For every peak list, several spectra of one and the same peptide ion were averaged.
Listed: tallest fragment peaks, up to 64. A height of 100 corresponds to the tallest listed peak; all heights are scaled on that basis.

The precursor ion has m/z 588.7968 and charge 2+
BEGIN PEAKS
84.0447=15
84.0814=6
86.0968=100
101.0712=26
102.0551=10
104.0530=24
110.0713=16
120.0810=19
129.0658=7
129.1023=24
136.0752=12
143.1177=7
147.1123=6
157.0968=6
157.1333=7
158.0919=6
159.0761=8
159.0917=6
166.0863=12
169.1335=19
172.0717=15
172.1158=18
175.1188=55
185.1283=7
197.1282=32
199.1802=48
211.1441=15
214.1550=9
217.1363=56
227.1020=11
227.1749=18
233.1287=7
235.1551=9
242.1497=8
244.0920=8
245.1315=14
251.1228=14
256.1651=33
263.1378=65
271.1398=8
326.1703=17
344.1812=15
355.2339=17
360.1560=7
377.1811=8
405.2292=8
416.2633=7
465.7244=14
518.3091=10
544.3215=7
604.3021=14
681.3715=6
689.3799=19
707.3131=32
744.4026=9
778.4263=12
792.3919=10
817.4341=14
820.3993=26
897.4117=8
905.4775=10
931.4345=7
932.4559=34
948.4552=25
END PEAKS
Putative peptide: MLDQVCQLAR (almost certain)
Mods: none | Elemental formula: C48H85N15O15S2 | Cleavages seen: 5 of 9 | Protein match: 3'(2'),5'-bisphosphate nucleotidase CysQ (cysQ, P22255) | Residues: 1-10 | Organism: Escherichia coli | Residues whose order the peaks leave open: M1-L2, V5-L8
Matched peaks: immonium Q-NH3 = 84.0447; immonium L/I = 86.0968; immonium Q = 101.0712; immonium M = 104.0530; y1-NH3 = 158.0919; y1 = 175.1188; a2 = 217.1363; b2 = 245.1315; b3 = 360.1560; y6 = 689.3799; y7 = 817.4341; b8 = 931.4345; y8 = 932.4559

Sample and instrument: Species sampled: Escherichia coli. The method of fragmentation was HCD.